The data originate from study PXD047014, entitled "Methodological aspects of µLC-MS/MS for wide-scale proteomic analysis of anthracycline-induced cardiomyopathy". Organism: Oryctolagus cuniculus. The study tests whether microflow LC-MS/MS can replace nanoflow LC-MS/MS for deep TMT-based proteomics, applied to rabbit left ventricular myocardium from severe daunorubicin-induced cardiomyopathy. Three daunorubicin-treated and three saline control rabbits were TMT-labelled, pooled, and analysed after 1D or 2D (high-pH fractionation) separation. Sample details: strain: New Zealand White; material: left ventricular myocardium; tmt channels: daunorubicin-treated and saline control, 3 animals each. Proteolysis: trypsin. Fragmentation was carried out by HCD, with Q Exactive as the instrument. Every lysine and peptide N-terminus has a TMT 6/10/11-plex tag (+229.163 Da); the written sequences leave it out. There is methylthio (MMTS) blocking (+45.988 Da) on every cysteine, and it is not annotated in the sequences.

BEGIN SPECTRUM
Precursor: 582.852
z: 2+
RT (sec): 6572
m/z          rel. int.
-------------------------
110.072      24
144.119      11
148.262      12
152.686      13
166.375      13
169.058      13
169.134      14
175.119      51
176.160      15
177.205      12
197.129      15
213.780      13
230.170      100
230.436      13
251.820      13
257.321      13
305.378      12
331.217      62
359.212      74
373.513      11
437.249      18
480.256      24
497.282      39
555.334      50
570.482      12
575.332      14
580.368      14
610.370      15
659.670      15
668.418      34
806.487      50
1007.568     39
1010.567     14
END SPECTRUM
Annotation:
175.119	y1 +R
497.282	y4 +PPQ
610.370	y5 +L
806.487	y7 +PV
359.212	b1 +E
555.334	b3 +PV
668.418	b4 +L
480.256	y4-17
331.217	a1
169.134	internal-PV-28
197.129	internal-PV
230.170	whole tag
Candidates, best first:
1. EPVLPPQR	probable, 95%
Mods: only the fixed ones; Elemental formula: C50[13C]4H90N13[15N]O14; Monoisotopic mass: 1163.6865 Da; Intensity explained: 63%; Cleavages seen: 4 of 7; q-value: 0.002; Protein: NADH dehydrogenase [ubiquinone] 1 beta subcomplex subunit 6 (NDUFB6, G1SN66); Protein positions: 32-39; Organism: Oryctolagus cuniculus; Neutral mass: 1163.689 Da; Order taken from the database: P2-V3, P5-Q7